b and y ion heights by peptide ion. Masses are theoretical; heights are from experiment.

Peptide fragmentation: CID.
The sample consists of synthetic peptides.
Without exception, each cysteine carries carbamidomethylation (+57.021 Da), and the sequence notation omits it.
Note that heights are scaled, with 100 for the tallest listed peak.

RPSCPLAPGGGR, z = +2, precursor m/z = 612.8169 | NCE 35
175.119 2 y1
232.140 2 y2
254.161 10 b2
289.162 7 y3
314.182 5 y7^2
341.193 8 b3
346.183 1 y4
356.184 2 b6^2
362.709 1 y8^2
391.703 1 b7^2
440.229 2 b8^2
443.236 31 y5
468.740 1 b9^2
486.240 1 y10^2
497.250 5 b10^2
501.224 15 b4
514.273 8 y6
525.761 9 b11^2
534.766 7 y11^2
598.277 17 b5
627.357 2 y7
711.361 19 b6
724.410 38 y8
782.398 100 b7
879.451 1 b8
884.441 10 y9
936.472 10 b9
971.473 19 y10
993.493 4 b10
1050.515 19 b11
1068.526 66 y11

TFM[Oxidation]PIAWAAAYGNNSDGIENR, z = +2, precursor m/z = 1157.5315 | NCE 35
396.159 2 b3
418.204 12 y3
493.212 1 b4
531.289 5 y4
538.242 1 y10^2
588.310 34 y5
606.296 6 b5
655.292 1 y12^2
677.333 10 b6
703.337 9 y6
726.329 1 y14^2
790.369 15 y7
819.369 3 y15^2
854.887 1 y16^2
863.412 12 b7
904.412 27 y8
911.429 7 y17^2
934.449 19 b8
959.956 32 y18^2
1005.486 19 b9
1018.455 22 y9
1033.473 33 y19^2
1075.476 100 y10
1076.523 70 b10
1238.540 73 y11
1239.587 68 b11
1296.608 8 b12
1309.577 58 y12
1380.614 55 y13
1410.651 5 b13
1451.651 54 y14
1524.694 6 b14
1611.726 4 b15
1637.730 35 y15
1708.767 21 y16
1726.753 14 b16
1783.774 2 b17
1821.851 1 y17
1896.859 10 b18
1918.904 18 y18

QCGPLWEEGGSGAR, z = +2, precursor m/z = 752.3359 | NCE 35
246.156 1 y2
289.096 5 b2
303.178 4 y3
317.151 1 y7^2
346.118 1 b3
390.210 5 y4
443.171 1 b4
447.231 7 y5
504.252 34 y6
531.254 1 y10^2
556.255 3 b5
579.781 14 y11^2
608.291 21 y12^2
633.295 41 y7
688.307 6 y13^2
742.334 8 b6
762.338 100 y8
871.377 3 b7
948.417 68 y9
1000.419 4 b8
1057.441 2 b9
1061.501 3 y10
1114.462 1 b10
1158.554 10 y11
1201.494 1 b11
1215.575 21 y12
1258.516 1 b12
1329.553 1 b13

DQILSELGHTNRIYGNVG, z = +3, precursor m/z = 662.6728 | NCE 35
244.093 7 b2
289.151 1 y3
346.172 1 y4
357.177 6 b3
470.261 3 b4
497.254 1 b9^2
497.259 1 y9^2
509.235 2 y5
557.293 2 b5
565.789 1 y10^2
594.299 4 y11^2
604.799 14 b11^2
622.320 4 y6
650.841 4 y12^2
682.849 1 b12^2
686.336 1 b6
715.363 3 y13^2
739.392 8 b13^2
758.879 18 y14^2
778.421 3 y7
799.420 3 b7
815.421 30 y15^2
820.923 11 b14^2
849.434 3 b15^2
856.441 1 b8
871.963 43 y16^2
892.464 1 y8
906.455 100 b16^2
935.992 1 y17^2
955.990 2 b17^2
993.500 1 b9
993.511 1 y9
1094.548 1 b10
1130.570 1 y10
1187.592 1 y11
1208.591 1 b11
1300.676 1 y12
1697.861 1 b15

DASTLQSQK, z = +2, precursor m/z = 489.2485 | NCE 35
147.113 8 y1
187.071 31 b2
274.103 19 b3
275.171 11 y2
302.177 4 y5^2
352.701 7 y6^2
362.203 78 y3
375.151 11 b4
396.217 57 y7^2
431.735 15 y8^2
603.346 61 y5
616.294 40 b6
703.326 11 b7
704.394 53 y6
791.426 100 y7
831.384 18 b8
862.463 2 y8

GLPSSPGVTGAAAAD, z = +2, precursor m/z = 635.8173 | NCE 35
205.082 4 y2
268.166 2 b3
276.119 3 y3
347.156 3 y4
355.198 9 b4
418.193 2 y5
442.230 45 b5
475.215 12 y6
539.282 3 b6
576.262 69 y7
596.304 5 b7
675.331 2 y8
695.372 73 b8
732.352 2 y9
796.420 13 b9
829.405 100 y10
853.441 3 b10
916.437 23 y11
924.479 7 b11
995.516 10 b12
1003.469 1 y12
1066.553 17 b13
1100.522 3 y13
1137.590 3 b14

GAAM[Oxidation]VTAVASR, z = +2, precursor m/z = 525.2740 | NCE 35
175.119 4 y1
200.103 5 b3
262.151 24 y2
333.188 56 y3
347.138 22 b4
425.726 26 y8^2
432.257 38 y4
446.207 46 b5
461.245 66 y9^2
496.763 2 y10^2
503.294 38 y5
547.254 20 b6
604.341 100 y6
618.292 25 b7
703.410 49 y7
717.360 43 b8
788.397 26 b9
850.445 11 y8
875.429 6 b10
921.482 3 y9